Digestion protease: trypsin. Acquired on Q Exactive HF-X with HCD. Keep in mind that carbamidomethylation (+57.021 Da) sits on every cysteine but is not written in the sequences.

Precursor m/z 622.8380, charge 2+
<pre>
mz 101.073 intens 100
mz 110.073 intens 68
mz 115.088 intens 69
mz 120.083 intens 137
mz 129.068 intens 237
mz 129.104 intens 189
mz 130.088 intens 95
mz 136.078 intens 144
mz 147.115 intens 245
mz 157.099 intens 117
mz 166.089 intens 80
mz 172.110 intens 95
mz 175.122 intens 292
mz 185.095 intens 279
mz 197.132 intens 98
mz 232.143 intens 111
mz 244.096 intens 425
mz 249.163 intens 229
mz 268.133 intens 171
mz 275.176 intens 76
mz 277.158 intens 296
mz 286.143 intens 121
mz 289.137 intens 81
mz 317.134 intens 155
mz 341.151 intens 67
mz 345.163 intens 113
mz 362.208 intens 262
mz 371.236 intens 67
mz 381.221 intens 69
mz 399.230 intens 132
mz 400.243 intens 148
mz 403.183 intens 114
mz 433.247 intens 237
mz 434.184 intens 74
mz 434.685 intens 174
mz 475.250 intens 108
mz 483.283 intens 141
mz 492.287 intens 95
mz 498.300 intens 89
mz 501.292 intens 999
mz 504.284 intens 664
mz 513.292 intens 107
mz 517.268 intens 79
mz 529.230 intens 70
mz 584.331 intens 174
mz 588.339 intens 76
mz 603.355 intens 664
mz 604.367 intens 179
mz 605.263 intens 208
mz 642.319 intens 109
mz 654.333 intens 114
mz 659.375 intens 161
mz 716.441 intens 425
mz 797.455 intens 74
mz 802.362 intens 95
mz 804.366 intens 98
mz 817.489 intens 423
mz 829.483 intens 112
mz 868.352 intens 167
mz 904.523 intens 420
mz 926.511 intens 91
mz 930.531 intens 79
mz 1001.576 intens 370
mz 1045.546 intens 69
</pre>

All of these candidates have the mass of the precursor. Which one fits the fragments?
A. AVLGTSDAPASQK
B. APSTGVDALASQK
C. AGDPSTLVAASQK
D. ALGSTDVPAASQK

Select C (AGDPSTLVAASQK).

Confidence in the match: high
Interpreted peaks: y1 (147.115); y2 (275.176); y3 (362.208); y4 (433.247); y5 (504.284); y6 (603.355); y7 (716.441); y8 (817.489); y9 (904.523); y10 (1001.576); y10++ (501.292); b2 (129.068); b3 (244.096); b4 (341.151); b6 (529.230); b7 (642.319); y1-H2O (129.104); y1-NH3 (130.088); y8-H2O++ (400.243); y10-H2O++ (492.287); a2 (101.073); int PS-CO (157.099); int PS (185.095); int PST-H2O (268.133); int PST (286.143); int PSTL (399.230); int PSTLV (498.300)
Another precursor seems to contribute: NSDTGLAIYHR, charge 2, m/z 623.82; its peaks: y1 (175.122); y3 (475.250); y5 (659.375); y7 (829.483); y8 (930.531)